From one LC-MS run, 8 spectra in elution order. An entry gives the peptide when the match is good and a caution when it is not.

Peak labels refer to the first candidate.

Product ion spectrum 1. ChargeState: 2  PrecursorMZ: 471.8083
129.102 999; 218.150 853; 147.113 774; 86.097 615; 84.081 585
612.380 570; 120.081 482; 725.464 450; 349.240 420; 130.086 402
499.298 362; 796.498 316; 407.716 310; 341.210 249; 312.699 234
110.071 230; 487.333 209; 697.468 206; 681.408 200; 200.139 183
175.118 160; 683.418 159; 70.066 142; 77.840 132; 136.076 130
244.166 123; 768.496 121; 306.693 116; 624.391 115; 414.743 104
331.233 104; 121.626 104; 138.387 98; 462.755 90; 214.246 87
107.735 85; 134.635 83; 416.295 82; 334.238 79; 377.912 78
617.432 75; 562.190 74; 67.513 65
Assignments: 147.113 [y(1) +K], 218.150 [y(2) +A], 331.233 [y(3) +I], 499.298 [b(4)], 612.380 [b(5) +I], 306.693 [b(5) 2+], 725.464 [b(6) +I], 796.498 [b(7) +A], 129.102 [y(1)-H2O], 130.086 [y(1)-NH3], 200.139 [y(2)-H2O], 697.468 [a(6)], 84.081 [immonium K-NH3], 86.097 [immonium L/I]
Best candidate: KRVDIIAK
Reliability: 65%
Runners-up: none in contention
Probably mixed in: GGFGHALRK (2+, m/z 471.77): 416.295 [y(3)], 487.333 [y(4)], 624.391 [y(5)], 681.408 [y(6)]

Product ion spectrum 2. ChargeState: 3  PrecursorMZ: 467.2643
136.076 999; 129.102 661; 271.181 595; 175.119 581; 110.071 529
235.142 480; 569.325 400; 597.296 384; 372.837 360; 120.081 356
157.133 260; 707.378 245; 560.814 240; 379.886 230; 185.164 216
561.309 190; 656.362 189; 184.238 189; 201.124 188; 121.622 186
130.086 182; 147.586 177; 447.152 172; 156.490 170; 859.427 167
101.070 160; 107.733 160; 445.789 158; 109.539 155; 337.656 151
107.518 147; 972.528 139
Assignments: nothing assigned
Best candidate: no peptide assigned

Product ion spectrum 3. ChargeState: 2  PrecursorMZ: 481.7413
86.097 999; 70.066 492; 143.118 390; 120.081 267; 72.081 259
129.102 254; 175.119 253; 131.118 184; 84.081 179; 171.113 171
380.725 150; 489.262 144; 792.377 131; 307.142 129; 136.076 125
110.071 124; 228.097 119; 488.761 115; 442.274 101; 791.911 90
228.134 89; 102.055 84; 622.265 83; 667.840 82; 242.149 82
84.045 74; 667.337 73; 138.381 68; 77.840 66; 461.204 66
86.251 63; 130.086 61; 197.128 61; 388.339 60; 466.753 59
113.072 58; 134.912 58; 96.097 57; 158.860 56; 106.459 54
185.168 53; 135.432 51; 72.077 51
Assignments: 307.142 [y(2) +C[Carbamidomethyl]K], 622.265 [y(4) +WE], 792.377 [y(6) +GI], 171.113 [b(2) +AV], 228.134 [b(3) +G], 129.102 [y(1)-H2O], 130.086 [y(1)-NH3], 143.118 [a(2)], 72.081 [immonium V], 84.045 [immonium E-H2O], 84.081 [immonium K-NH3], 86.097 [immonium L/I], 102.055 [immonium E]
Best candidate: AVGIWEC[Carbamidomethyl]K
Reliability: 60%
Runners-up: none in contention

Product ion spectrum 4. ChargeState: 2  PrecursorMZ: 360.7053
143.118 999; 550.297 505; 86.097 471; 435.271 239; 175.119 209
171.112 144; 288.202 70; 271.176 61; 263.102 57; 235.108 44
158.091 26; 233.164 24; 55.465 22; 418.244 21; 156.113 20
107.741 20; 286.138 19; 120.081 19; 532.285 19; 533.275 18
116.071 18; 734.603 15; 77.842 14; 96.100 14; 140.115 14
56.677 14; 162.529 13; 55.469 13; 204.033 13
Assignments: nothing assigned
Best candidate: unassigned

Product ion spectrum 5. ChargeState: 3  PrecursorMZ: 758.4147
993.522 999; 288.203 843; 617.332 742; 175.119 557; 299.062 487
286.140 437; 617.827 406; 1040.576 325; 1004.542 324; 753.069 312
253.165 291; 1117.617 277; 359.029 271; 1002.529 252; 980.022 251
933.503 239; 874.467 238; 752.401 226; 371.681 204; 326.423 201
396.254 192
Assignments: nothing assigned
Best candidate: not identified

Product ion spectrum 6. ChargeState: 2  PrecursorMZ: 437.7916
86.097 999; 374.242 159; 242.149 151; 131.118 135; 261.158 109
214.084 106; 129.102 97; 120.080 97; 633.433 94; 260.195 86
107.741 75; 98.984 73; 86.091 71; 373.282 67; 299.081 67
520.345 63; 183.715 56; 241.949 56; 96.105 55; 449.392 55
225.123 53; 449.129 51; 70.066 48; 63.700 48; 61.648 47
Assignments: 260.195 [y(2) +LK], 373.282 [y(3) +L], 520.345 [y(4) +F], 633.433 [y(5) +L], 242.149 [b(2) +IQ], 129.102 [y(1)-H2O], 225.123 [b(2)-NH3], 261.158 [internal-LF], 374.242 [internal-LFL], 86.097 [immonium L/I], 120.080 [immonium F]
Best candidate: IQLFLLK
Reliability: 75%
Runners-up: none in contention

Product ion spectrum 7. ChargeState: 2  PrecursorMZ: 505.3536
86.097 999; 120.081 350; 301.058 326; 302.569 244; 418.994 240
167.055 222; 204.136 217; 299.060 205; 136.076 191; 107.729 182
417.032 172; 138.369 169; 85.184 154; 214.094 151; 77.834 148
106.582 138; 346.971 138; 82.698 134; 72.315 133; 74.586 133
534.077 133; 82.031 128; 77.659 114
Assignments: nothing assigned
Best candidate: no peptide assigned

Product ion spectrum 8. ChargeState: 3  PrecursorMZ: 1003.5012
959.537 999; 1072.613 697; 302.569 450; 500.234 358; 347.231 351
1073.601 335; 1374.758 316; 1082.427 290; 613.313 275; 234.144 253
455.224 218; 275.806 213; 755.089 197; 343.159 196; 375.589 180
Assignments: 234.144 [y(2) +SK], 347.231 [y(3) +I], 959.537 [y(9)], 1072.613 [y(10) +L], 343.159 [b(3) +EVN], 1082.427 [b(10)], 455.224 [internal-PSAAQ]
Best candidate: EVNYFGEGGEPSAAQVDSVLGDVDLIISK
Reliability: 60%
Runners-up: none in contention

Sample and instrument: This sample is of Aspergillus brasiliensis CBS 101740 origin. Sample conditions: strain: CBS 101740; material: conidia; treatment: pulsed light; dose: 1.24 J/cm2. Proteins were proteolysed with trypsin. Spectra were acquired on Q Exactive HF.